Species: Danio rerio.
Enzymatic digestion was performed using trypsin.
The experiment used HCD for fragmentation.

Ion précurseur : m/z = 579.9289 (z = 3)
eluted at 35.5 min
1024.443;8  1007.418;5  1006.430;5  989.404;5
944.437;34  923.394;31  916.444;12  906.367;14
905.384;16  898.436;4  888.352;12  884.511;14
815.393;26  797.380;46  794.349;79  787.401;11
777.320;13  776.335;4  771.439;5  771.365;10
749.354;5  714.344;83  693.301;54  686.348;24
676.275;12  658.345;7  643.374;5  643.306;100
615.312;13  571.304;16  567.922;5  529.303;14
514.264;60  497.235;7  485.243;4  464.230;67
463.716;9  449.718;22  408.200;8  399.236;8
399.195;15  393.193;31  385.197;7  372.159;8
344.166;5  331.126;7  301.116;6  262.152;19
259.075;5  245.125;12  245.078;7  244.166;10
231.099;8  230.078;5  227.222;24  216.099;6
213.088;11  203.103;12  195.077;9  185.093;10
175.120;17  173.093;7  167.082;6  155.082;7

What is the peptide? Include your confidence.
RELDEATETNDAMSR
Confidence in the match: 99%

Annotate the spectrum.
- int(AT-H2O), 155.082
- int(AT), 173.093
- y(1), 175.120
- int(TE-CO), 203.103
- int(TE-H2O), 213.088
- int(TN), 216.099
- int(ND), 230.078
- int(TE), 231.099
- int(DE), 245.078
- y(2)-NH3, 245.125
- y(2), 262.152
- int(NDA), 301.116
- int(TND), 331.126
- y(3), 393.193
- b(7)-H2O(2+), 399.195
- b(3), 399.236
- b(7)(2+), 408.200
- b(8)-H2O(2+), 463.716
- y(4), 464.230
- b(4)-NH3, 497.235
- b(4), 514.264
- a(5), 615.312
- b(5), 643.306
- y(6)-NH3, 676.275
- a(6), 686.348
- y(6), 693.301
- b(6), 714.344
- y(7)-H2O, 776.335
- y(7)-NH3, 777.320
- a(7), 787.401
- y(7), 794.349
- b(7)-H2O, 797.380
- b(7), 815.393
- y(8)-H2O, 905.384
- y(8)-NH3, 906.367
- a(8), 916.444
- y(8), 923.394
- b(8), 944.437
- y(9)-H2O, 1006.430
- y(9)-NH3, 1007.418
- y(9), 1024.443

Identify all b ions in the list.
b3, b4, b5, b6, b7 and b8.

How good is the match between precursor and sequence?
Calculated m/z: 579.9285; error: +0.8 ppm.